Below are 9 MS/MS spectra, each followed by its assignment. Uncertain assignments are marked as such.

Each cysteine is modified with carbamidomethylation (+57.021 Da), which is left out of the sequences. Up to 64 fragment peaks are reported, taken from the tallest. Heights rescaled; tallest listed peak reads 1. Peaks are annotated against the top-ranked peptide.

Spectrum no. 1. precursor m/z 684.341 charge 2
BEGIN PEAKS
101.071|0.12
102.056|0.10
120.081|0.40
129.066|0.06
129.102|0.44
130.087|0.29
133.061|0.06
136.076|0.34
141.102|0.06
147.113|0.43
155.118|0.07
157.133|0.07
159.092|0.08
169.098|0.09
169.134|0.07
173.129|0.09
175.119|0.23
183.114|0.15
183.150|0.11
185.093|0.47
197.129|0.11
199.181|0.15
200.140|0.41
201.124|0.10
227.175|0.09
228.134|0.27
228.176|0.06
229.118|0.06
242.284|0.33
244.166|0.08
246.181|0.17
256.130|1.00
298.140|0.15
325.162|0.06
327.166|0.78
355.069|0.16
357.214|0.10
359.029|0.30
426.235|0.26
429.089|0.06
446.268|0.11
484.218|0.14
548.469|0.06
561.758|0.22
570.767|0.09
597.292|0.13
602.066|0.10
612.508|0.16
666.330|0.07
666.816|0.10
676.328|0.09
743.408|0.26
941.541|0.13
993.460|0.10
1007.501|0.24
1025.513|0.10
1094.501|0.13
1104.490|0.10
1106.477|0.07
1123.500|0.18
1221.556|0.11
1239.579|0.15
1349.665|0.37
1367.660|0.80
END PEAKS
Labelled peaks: -
Proposed peptide: no peptide assigned

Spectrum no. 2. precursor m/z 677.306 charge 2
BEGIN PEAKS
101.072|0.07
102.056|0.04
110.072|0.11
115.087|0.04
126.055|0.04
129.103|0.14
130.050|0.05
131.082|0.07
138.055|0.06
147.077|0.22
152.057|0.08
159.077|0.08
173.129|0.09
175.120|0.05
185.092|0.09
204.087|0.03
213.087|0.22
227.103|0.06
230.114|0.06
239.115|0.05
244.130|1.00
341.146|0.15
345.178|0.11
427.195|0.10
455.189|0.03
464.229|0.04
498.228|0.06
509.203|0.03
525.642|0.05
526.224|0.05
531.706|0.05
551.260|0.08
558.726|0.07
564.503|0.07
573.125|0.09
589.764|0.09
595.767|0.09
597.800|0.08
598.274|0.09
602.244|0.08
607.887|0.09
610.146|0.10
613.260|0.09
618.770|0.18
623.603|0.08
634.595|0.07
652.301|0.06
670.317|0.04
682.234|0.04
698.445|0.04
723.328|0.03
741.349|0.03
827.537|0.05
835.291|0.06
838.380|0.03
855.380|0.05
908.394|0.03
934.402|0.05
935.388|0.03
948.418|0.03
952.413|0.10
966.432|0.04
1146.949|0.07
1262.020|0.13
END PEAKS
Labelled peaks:
ion	m/z
y2	244.130
int. PD	213.087
y1	147.077
int. PDQ	341.146
imm H	110.072
y3	345.178
int. STHT	427.195
y11-NH3^2+	589.764
int. SP	185.092
b6	613.260
y11^2+	598.274
b2	159.077
a2	131.082
imm Q	101.072
y2-NH3	227.103
y6-H2O	652.301
int. TH	239.115
y1-NH3	130.050
int. PDQNA	526.224
y6	670.317
y9-NH3	966.432
y4-H2O	464.229
int. PDQN	455.189
y7	741.349
Proposed peptide: ASPDQNASTHTPQ
Probability: 0.99
Also possible: none close
Cleavages seen: 6 of 12 | Taxon: Homo sapiens

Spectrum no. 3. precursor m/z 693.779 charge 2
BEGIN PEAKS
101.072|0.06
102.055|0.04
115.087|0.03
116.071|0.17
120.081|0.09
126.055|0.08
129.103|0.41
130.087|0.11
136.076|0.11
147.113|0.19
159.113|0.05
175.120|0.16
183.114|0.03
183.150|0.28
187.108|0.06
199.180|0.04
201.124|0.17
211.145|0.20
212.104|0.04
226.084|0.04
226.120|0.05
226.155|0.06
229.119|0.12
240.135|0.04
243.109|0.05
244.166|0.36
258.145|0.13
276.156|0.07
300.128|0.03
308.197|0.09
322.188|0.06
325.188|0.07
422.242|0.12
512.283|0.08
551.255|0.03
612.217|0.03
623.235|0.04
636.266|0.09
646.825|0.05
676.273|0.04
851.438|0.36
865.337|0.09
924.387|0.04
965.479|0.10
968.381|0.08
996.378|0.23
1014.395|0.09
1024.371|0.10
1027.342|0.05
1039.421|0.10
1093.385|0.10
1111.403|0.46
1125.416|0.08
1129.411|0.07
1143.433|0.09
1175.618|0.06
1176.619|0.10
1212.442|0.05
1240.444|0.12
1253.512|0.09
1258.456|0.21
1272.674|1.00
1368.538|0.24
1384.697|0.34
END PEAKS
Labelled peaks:
ion	m/z
b9	1111.403
y1-H2O	129.103
b8	996.378
y1	147.113
a2	201.124
y2-H2O	258.145
b2	229.119
b10	1240.444
y1-NH3	130.087
b9-H2O	1093.385
y10-H2O	1253.512
b7	865.337
y5	636.266
a8	968.381
y2	276.156
imm Q	101.072
y8-H2O	1027.342
b5	623.235
imm E	102.055
Proposed peptide: DLIQDQNMDEK and a calcium ion in place of two protons (+37.947 Da), position not fixed by the fragments
Probability: 0.90
Also possible: none close
Taxon: Homo sapiens

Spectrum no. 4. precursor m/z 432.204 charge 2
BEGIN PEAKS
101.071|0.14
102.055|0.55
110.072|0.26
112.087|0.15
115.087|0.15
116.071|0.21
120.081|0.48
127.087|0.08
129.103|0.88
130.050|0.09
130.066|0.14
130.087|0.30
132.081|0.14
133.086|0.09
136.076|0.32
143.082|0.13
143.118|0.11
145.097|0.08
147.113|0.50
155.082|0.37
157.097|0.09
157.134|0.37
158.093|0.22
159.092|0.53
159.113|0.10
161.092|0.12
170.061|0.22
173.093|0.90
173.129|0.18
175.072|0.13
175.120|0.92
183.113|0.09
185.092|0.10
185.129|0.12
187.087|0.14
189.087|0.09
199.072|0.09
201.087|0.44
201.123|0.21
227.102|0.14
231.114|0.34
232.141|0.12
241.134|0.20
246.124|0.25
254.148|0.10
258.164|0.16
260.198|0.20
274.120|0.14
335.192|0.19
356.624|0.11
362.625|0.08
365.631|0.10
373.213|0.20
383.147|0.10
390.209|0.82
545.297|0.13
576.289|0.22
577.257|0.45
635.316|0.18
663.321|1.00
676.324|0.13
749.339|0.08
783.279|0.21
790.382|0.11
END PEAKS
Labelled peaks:
ion	m/z
y6	663.321
y1	175.120
a2	173.093
y4	390.209
imm E	102.055
imm W	159.092
b2	201.087
y5	576.289
y1-NH3	158.093
imm R-NH3	112.087
y2	232.141
Proposed peptide: AESWGTGR
Probability: 0.98
Also possible: none close
Cleavages seen: 5 of 7 | Taxon: Homo sapiens

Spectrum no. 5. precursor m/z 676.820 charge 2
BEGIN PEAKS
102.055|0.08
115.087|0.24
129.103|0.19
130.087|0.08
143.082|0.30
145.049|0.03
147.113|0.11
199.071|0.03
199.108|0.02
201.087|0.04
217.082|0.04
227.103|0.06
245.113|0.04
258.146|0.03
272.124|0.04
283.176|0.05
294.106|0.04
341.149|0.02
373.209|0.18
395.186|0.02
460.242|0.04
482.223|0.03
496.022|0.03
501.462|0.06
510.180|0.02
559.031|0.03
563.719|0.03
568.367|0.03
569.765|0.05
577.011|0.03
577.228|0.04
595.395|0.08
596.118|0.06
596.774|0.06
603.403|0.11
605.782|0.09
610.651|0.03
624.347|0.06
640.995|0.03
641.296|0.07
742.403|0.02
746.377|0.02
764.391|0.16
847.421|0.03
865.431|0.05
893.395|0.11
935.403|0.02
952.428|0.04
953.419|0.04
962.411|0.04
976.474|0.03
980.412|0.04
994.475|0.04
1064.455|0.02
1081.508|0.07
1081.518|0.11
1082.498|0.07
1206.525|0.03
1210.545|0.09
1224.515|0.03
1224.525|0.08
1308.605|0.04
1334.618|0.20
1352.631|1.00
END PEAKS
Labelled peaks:
ion	m/z
parent	1352.631
b2	143.082
a2	115.087
y1-H2O	129.103
y3	373.209
y1	147.113
b9	893.395
y10	1081.518
y11^2+	605.782
y11	1210.545
imm E	102.055
y1-NH3	130.087
y12^2+	641.296
y11-H2O^2+	596.774
int. PGK	283.176
y4	460.242
y9	994.475
b10-H2O	962.411
b10	980.412
a10	952.428
b3	272.124
y2-H2O	258.146
y9-H2O	976.474
b12	1206.525
b5	510.180
y7	742.403
b4-H2O	341.149
Proposed peptide: AAESETPGKSPEK and a sodium ion in place of a proton (+21.982 Da), position not fixed by the fragments
Probability: 0.90
Also possible: none close
Taxon: Homo sapiens

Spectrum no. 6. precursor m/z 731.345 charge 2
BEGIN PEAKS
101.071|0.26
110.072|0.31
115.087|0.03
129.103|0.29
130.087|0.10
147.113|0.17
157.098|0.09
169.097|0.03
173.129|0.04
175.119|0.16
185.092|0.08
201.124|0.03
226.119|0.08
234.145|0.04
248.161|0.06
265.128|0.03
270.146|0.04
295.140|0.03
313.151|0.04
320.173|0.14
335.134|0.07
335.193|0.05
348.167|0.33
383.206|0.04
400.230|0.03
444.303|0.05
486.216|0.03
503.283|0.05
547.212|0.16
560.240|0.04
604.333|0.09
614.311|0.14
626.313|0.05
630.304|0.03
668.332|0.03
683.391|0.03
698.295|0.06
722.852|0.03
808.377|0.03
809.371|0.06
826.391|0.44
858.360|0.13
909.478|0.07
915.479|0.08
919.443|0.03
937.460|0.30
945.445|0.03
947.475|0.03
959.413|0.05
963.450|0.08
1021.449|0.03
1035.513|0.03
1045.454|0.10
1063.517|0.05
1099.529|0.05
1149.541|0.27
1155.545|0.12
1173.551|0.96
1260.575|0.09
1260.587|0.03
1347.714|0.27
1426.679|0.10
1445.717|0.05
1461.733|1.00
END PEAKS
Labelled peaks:
ion	m/z
y1-H2O	129.103
y11	1149.541
imm Q	101.071
y1	147.113
b5	547.212
b8	858.360
y1-NH3	130.087
a2	157.098
y6	604.333
y12-NH3	1260.575
b2	185.092
y9	915.479
y2	248.161
y5	503.283
y3	335.193
b9	959.413
b3	313.151
int. TPA	270.146
y12-H2O^2+	630.304
b3-H2O	295.140
Proposed peptide: SPQPDPVDTPASTK with a sodium ion in place of a proton (+21.982 Da); the site is not settled
Probability: 0.90
Also possible: none close
Taxon: Homo sapiens

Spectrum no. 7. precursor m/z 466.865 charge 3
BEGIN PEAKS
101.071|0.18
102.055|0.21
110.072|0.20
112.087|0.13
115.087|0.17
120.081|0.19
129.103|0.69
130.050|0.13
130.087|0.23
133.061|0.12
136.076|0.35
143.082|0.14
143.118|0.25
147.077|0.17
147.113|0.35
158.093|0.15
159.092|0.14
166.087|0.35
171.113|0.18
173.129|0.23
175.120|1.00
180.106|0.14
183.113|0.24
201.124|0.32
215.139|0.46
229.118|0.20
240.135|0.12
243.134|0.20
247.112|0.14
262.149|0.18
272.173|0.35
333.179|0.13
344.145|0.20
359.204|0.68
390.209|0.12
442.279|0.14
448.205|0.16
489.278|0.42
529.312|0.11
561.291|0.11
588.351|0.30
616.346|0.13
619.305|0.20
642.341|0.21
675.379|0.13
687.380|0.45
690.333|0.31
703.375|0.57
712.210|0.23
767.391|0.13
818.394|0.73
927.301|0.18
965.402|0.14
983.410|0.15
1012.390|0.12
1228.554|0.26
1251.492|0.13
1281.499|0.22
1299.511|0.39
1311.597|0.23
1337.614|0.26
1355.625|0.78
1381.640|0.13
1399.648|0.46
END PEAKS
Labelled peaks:
ion	m/z
y1	175.120
a2	129.103
y3	359.204
y7	687.380
y13	1299.511
b7	712.210
y13-H2O	1281.499
imm E	102.055
y2	262.149
b10	927.301
y1-NH3	158.093
y9	983.410
y9-H2O	965.402
y3^2+	180.106
imm R-NH3	112.087
y6	616.346
y5	529.312
Proposed peptide: VGGSDEEASGIPSR + a calcium ion in place of two protons (+37.947 Da) (site open)
Probability: 0.90
Also possible: none close
Taxon: Homo sapiens

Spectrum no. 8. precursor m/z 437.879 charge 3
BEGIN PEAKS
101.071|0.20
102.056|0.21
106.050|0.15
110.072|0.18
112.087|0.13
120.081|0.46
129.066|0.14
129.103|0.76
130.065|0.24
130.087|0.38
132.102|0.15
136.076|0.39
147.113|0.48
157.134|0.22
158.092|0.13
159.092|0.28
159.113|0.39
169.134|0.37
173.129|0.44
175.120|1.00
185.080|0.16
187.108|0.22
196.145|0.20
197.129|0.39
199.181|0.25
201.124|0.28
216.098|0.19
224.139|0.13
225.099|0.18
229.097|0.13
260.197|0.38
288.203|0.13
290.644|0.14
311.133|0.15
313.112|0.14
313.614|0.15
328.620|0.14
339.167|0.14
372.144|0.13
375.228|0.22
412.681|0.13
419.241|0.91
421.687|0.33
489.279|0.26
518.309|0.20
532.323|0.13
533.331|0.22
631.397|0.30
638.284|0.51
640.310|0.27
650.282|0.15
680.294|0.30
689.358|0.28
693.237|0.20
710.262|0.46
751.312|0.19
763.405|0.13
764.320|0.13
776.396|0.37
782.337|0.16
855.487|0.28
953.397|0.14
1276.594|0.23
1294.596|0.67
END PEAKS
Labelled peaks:
ion	m/z
y1	175.120
b6	710.262
y7^2+	421.687
y4	489.279
y3	375.228
imm E	102.056
a1	101.071
b6-NH3	693.237
y8-H2O	953.397
y1-NH3	158.092
y7-H2O^2+	412.681
b2-H2O	224.139
y2	288.203
imm R-NH3	112.087
Proposed peptide: QLVESDINSLR + a calcium ion in place of two protons (+37.947 Da) (site open)
Probability: 0.90
Also possible: none close
Taxon: Homo sapiens

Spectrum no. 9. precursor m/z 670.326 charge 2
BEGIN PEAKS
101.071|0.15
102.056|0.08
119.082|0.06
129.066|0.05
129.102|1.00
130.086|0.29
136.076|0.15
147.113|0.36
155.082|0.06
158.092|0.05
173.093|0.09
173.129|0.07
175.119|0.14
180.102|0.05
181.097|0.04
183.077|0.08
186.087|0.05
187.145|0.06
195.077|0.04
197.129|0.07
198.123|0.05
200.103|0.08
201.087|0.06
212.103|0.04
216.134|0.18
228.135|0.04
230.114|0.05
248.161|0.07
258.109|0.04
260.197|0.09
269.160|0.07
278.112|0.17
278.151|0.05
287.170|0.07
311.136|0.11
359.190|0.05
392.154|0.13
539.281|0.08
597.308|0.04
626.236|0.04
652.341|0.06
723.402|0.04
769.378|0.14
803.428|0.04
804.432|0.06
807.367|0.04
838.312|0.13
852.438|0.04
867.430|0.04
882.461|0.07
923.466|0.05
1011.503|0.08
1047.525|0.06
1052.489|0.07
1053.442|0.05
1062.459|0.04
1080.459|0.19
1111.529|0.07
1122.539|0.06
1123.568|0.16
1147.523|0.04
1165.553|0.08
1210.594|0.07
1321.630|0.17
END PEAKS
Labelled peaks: -
Proposed peptide: unidentified

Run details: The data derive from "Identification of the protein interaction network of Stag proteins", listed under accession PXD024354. Source organism: Homo sapiens. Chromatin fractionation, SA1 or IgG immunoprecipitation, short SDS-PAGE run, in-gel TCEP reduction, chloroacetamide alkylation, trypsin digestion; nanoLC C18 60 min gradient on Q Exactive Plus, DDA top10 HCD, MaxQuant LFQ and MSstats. Cleavage enzyme: trypsin. Charge deconvolution was applied to those fragments whose charge was readable.